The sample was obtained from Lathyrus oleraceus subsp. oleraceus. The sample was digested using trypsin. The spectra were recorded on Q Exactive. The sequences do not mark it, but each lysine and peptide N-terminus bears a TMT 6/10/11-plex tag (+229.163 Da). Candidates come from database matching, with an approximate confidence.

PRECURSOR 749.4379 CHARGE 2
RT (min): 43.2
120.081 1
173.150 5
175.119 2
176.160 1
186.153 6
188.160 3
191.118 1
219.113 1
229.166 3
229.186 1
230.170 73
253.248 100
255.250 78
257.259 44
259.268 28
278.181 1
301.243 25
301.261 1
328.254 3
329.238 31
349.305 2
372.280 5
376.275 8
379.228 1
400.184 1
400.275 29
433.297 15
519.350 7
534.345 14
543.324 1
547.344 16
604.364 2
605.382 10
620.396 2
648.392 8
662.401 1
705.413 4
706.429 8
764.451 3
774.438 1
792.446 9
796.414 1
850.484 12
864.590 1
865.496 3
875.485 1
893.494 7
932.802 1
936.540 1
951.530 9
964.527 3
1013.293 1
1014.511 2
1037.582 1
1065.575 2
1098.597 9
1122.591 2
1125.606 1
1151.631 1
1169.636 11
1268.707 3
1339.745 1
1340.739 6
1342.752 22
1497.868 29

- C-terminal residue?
  K (lysine).

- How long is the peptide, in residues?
  Its length is 11 residues.

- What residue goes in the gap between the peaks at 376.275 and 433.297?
  Taking the difference yields 57.022, in agreement with glycine (G), residue mass 57.021.

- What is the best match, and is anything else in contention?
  {"VAFTGSTATGK": "confident"}

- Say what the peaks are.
  376.275 is y(1) +K, 433.297 is y(2) +G, 534.345 is y(3) +T, 605.382 is y(4) +A, 706.429 is y(5) +T, 850.484 is y(7) +GS, 951.530 is y(8) +T, 1098.597 is y(9) +F, 1169.636 is y(10) +A, 329.238 is b(1) +V, 400.275 is b(2) +A, 547.344 is b(3) +F, 648.392 is b(4) +T, 705.413 is b(5) +G, 792.446 is b(6) +S, 893.494 is b(7) +T, 964.527 is b(8) +A, 1065.575 is b(9) +T, 1122.591 is b(10) +G, 1151.631 is y(10)-H2O, 774.438 is b(6)-H2O, 875.485 is b(7)-H2O, 301.243 is a(1), 372.280 is a(2), 519.350 is a(3), 620.396 is a(4), 764.451 is a(6), 865.496 is a(7), 936.540 is a(8), 1037.582 is a(9), 1497.868 is precursor, 120.081 is Imm-F, 230.170 is intact tag

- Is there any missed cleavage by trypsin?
  It has none.

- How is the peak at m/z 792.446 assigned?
  The peak at m/z 792.446 is the ion b(6), which here means the first 6 residues (VAFTGS), charge 1+.

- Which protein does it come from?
  aldehyde dehydrogenase (NAD(+)) (KIW84_043710, A0A9D5APG0, Pisum sativum), residues 281 to 291; the same sequence is also encoded elsewhere (other genes: 1).